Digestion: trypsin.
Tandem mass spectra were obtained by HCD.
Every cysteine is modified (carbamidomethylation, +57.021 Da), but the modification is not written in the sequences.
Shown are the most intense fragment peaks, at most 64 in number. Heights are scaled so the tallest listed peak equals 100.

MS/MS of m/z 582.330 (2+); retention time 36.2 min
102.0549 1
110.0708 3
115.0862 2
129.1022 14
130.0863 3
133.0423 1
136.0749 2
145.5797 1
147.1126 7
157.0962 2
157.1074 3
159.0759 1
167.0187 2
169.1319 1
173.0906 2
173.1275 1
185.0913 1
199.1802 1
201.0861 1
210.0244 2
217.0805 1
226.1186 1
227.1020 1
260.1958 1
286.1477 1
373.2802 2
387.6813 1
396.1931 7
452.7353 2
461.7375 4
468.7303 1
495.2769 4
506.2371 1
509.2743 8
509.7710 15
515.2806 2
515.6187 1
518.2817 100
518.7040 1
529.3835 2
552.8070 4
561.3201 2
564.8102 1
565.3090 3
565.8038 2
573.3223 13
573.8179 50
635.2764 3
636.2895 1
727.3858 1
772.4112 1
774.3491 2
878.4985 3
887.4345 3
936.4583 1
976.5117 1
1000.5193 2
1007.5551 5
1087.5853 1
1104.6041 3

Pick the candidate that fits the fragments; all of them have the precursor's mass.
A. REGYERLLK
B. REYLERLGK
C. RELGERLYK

Option A, REGYERLLK.

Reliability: almost certain, 99%
Explained peaks: y1+ = 147.11, y2+ = 260.20, y3+ = 373.28, y4+ = 529.38, y7+ = 878.50, y8+ = 1007.56, b2+ = 286.15, b4+ = 506.24, b5+ = 635.28, b6++ = 396.19, b7++ = 452.74, b8++ = 509.27, y1-H2O+ = 129.10, y1-NH3+ = 130.09, y8-H2O++ = 495.28, b6-NH3+ = 774.35, b6-NH3++ = 387.68, b7-NH3+ = 887.43, b8-NH3+ = 1000.52, prec-H2O++ = 573.32, prec-NH3++ = 573.82, Imm-E = 102.05, Imm-Y = 136.07